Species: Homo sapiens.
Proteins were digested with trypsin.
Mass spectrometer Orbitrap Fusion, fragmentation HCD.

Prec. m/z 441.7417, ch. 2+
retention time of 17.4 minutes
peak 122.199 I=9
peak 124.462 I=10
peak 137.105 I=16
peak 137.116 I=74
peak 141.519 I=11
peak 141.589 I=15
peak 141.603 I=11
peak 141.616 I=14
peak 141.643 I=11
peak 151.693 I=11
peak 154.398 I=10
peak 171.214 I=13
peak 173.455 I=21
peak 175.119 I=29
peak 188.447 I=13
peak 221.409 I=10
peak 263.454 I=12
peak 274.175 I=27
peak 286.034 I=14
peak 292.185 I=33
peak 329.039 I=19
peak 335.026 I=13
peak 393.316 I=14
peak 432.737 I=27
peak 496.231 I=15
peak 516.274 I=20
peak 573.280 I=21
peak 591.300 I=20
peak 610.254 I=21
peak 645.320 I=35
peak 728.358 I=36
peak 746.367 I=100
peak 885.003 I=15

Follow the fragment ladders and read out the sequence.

With m/z 441.7417 and charge 2+, the precursor has a neutral mass of 881.469 Da.

Start at 19.018 (water plus a proton) and follow the y series from the C-terminus:
y(n) 292.185: +273.167 = a gap that this step does not resolve
y(n) 516.274: +224.089 = possibly H + S
y(n) 645.320: +129.046 = E
y(n) 746.367: +101.047 = T
Step from the last y ion to MH+: 136.11 = K(+8.01)

Beginning at a proton (1.007), read the b ions from the N-terminus:
b(n) 591.300: +590.293 = a gap that this step does not resolve
b(n) 728.358: +137.058 = H
Subtract the last b ion from the whole peptide (MH+, less water): 136.11 = K(+8.01)

These singly charged ions give only part of the sequence: K(+8)TE{224.089}HK(+8).

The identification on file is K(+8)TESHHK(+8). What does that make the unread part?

SH accounts for the 224.089 gap (calc. 224.091).
The whole peptide comes to 881.469 Da, against 881.469 measured.

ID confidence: 0.99
Peak labels: {"y6": 746.367, "y1-18": 137.116, "b6": 728.358, "y5": 645.320, "y2": 292.185, "y2-18": 274.175, "p-18^2": 432.737, "b5-18": 573.280, "y4": 516.274, "b5": 591.300}